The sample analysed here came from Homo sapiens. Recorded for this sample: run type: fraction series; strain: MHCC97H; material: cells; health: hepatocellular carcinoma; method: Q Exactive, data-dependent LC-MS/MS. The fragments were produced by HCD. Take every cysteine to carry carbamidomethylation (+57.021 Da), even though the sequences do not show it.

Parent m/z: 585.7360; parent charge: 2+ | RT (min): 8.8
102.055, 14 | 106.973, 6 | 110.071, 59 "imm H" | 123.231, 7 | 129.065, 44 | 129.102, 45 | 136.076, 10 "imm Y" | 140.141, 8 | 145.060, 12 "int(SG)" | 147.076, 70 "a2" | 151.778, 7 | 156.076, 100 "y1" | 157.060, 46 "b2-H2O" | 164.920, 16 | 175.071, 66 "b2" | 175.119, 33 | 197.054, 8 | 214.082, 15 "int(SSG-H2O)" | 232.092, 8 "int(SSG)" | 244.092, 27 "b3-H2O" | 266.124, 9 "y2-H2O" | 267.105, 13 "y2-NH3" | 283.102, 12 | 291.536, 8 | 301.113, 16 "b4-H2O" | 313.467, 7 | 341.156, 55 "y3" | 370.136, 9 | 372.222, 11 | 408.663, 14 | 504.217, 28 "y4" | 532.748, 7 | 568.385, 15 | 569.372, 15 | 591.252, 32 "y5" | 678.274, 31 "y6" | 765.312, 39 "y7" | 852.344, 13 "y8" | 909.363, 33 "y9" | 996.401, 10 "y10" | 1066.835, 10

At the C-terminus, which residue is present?
That is histidine (H).

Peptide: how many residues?
A total of 12 residues.

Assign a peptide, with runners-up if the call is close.
SSSGSSSSYGQH (firm, 99%)

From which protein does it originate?
Hornerin (HRNR, Q86YZ3), residues 275 to 286.

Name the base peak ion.
The peak at m/z 156.076 is y1: the last residue (H), charge 1+.

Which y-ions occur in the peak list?
y1, y3, y4, y5, y6, y7, y8, y9 and y10.

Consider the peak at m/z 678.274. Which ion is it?
The peak at m/z 678.274 is assigned to y6, which represents the last 6 residues (SSYGQH), charge 1+.